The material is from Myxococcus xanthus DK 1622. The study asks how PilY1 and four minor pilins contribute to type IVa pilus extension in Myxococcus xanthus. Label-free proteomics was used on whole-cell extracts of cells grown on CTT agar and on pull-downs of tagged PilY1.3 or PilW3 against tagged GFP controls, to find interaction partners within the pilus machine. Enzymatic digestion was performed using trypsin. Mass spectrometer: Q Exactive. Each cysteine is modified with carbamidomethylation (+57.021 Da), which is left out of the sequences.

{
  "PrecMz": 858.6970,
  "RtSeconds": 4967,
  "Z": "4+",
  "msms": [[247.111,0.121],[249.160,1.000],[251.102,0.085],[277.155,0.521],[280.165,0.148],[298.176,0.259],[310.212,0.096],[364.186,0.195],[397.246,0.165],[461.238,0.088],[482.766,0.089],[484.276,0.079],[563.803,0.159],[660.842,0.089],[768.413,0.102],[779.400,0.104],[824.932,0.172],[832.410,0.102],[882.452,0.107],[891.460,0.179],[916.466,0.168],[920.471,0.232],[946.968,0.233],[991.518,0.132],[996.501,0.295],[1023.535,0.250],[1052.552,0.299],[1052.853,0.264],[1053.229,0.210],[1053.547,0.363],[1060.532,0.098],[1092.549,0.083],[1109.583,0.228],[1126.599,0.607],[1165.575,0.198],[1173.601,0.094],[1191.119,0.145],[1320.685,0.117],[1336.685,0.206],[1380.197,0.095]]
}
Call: LYSPLVSPGHYLIVEDTNIGHPLHTFQVER, probability 99%
Chemical formula: C158H239N41O45 | Theoretical neutral mass: 3430.7674 Da | Error: -2.5 ppm | Bond coverage: 15 of 29 | From protein: Cephalosporin hydroxylase family protein (MXAN_4416, Q1D436) | Protein positions: 143-172 | Organism: Myxococcus xanthus
Ion assignments:
249.160,a2
251.102,YS internal
277.155,b2
280.165,SPL-H2O internal
298.176,SPL internal
310.212,PLV internal
364.186,b3
397.246,SPLV internal
461.238,b4
563.803,y9++
660.842,y11++
779.400,y6
824.932,y14++
882.452,y15++
891.460,y23+++
916.466,y7
920.471,y24+++
946.968,y16++
996.501,y17++
1023.535,y27+++
1052.552,y28+++
1109.583,y19++
1126.599,y9
1191.119,y20++
1320.685,y11
1336.685,y23++
1380.197,y24++